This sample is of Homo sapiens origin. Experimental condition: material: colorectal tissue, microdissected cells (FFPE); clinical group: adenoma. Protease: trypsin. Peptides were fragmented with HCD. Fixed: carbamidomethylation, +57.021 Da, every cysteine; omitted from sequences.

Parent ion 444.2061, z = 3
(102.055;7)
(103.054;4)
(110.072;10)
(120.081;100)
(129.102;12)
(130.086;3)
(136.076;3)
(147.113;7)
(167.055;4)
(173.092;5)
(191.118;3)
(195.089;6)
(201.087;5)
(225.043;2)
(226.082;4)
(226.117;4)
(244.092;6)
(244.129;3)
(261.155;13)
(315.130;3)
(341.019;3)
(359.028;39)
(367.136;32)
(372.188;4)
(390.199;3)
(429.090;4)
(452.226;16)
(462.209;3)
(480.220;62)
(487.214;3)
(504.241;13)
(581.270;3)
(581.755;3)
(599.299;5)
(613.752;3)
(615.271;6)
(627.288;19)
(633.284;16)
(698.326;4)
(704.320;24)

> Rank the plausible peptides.
1) HGGDLFAENENK - 0.99

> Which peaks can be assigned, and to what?
| m/z | ion |
|---|---|
| 147.113 | y1 |
| 261.155 | y2 |
| 390.199 | y3 |
| 504.241 | y4 |
| 633.284 | y5 |
| 704.320 | y6 |
| 195.089 | b2 |
| 367.136 | b4 |
| 480.220 | b5 |
| 627.288 | b6 |
| 698.326 | b7 |
| 129.102 | y1-H2O |
| 130.086 | y1-NH3 |
| 244.129 | y2-NH3 |
| 372.188 | y3-H2O |
| 487.214 | y4-NH3 |
| 615.271 | y5-H2O |
| 462.209 | b5-H2O |
| 452.226 | a5 |
| 173.092 | int. AE-CO |
| 201.087 | int. AE |
| 226.082 | int. EN-H2O |
| 244.092 | int. EN |
| 315.130 | int. AEN |
| 102.055 | E immonium |
| 110.072 | H immonium |
| 120.081 | F immonium |

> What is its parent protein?
Ankyrin repeat and IBR domain-containing protein 1 (ANKIB1, Q9P2G1), residues 167 to 178.

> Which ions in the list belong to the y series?
y1, y2, y3, y4, y5 and y6.